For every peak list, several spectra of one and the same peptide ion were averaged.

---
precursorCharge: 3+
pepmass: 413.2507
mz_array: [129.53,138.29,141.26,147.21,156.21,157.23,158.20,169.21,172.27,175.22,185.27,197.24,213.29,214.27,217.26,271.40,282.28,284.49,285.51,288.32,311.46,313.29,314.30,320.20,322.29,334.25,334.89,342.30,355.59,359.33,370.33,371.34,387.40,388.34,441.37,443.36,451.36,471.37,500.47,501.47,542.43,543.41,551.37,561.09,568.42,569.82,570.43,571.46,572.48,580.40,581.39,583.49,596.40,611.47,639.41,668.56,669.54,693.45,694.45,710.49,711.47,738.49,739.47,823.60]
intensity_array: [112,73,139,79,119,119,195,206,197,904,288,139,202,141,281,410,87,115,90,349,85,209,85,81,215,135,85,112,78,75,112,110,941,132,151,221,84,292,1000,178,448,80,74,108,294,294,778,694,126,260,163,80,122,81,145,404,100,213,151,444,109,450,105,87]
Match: VGRQEPAIVLR, 99%
Bonds covered: 8 of 10
What each peak is: 158.20 is y1-NH3 | 175.22 is y1 | 288.32 is y2 | 313.29 is b3 | 334.25 is b6^2 | 387.40 is y3 | 388.34 is y3 iso1 | 441.37 is b4 | 500.47 is y4 | 501.47 is y4 iso1 | 570.43 is b5 | 668.56 is y6 | 669.54 is y6 iso1 | 738.49 is b7 | 739.47 is b7 iso1

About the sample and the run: Source species: Zea mays. How were the ions fragmented? By HCD. MS2 resolution: low (0.5 m/z tolerance).